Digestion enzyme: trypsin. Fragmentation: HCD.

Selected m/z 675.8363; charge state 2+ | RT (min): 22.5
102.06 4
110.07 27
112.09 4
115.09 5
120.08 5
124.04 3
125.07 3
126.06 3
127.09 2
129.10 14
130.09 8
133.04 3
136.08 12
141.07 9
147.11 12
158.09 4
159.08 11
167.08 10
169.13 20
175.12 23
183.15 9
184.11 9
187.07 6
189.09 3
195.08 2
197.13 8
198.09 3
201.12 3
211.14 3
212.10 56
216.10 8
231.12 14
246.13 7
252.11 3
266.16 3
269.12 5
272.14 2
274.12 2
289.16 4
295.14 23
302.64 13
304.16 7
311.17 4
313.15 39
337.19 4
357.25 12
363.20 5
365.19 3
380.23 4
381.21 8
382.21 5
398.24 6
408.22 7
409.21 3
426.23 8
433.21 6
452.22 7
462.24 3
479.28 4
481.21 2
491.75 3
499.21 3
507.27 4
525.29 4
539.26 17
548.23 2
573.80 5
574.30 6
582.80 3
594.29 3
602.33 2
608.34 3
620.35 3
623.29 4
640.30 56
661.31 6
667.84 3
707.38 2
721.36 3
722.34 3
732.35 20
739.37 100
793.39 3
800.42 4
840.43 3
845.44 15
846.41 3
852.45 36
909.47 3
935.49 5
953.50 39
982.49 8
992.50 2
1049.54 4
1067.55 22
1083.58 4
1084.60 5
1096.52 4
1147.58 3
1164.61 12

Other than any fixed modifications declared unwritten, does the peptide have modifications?
No reportable modification.

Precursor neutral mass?
1349.658 Da, i.e. (m/z − 1.00728) × 2.

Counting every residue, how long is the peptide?
Length: 12 residues.

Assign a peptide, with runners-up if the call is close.
* GEPNTIVTSYNR: almost certain, 99%

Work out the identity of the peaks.
mz,ion
102.06,imm E
112.09,imm R-NH3
136.08,imm Y
158.09,y1-NH3
159.08,a2
175.12,y1
184.11,internal-PN-CO
187.07,b2
189.09,internal-TS
198.09,internal-NT-H2O
201.12,internal-VT
212.10,internal-PN
216.10,internal-NT
272.14,y2-NH3
289.16,y2
295.14,internal-PNT-H2O
313.15,internal-PNT
426.23,internal-PNTI
452.22,y3
481.21,b5-H2O
499.21,b5
539.26,y4
573.80,y10-H2O++
574.30,y10-NH3++
582.80,y10++
594.29,b6-H2O
640.30,y5
721.36,y6-H2O
722.34,y6-NH3
739.37,y6
852.45,y7
935.49,y8-H2O
953.50,y8
1049.54,y9-H2O
1067.55,y9
1147.58,y10-NH3
1164.61,y10

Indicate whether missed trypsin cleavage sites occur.
Zero.

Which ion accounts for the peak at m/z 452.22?
Identity of m/z 452.22: y3 - the last 3 residues (YNR), charge 1+.